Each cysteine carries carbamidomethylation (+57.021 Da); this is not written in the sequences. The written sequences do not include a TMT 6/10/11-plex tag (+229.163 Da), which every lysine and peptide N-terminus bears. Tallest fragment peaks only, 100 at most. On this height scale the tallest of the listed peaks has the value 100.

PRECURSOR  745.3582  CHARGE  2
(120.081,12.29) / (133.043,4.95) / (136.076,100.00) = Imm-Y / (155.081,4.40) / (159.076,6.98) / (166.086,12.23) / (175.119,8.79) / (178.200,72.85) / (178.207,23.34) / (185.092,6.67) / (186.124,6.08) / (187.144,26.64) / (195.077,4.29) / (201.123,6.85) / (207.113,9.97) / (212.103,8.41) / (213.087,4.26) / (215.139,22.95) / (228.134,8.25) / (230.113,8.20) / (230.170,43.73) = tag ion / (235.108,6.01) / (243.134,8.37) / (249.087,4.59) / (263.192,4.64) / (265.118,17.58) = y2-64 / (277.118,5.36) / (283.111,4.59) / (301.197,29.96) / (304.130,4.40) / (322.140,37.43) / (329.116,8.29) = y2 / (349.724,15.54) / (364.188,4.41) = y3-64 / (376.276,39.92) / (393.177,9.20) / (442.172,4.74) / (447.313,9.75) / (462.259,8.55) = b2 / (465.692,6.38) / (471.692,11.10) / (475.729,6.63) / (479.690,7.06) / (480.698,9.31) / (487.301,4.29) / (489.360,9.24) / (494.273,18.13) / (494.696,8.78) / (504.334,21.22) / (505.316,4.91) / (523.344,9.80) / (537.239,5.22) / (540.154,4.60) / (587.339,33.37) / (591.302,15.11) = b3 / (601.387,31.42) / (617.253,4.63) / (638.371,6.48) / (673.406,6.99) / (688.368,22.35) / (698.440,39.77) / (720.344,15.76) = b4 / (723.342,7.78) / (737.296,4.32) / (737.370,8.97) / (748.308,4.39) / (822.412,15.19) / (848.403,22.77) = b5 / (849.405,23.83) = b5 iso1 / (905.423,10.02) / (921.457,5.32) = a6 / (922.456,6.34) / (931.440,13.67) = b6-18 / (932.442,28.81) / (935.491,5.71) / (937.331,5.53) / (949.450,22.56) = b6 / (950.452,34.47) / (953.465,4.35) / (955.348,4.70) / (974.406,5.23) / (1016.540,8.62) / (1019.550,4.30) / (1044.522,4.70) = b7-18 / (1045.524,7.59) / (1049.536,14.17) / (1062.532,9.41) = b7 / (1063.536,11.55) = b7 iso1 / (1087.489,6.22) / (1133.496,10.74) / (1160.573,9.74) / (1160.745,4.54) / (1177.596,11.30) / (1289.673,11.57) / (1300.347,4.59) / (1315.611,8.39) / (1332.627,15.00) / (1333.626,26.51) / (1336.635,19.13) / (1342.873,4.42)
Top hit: MTEEQTLVM[Oxidation]Y
Match confidence: leaning

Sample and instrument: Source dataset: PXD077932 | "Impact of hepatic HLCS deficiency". The sample comes from Mus musculus. The enzyme used for digestion was trypsin. The instrument was Orbitrap Fusion Lumos, and the fragmentation method was HCD.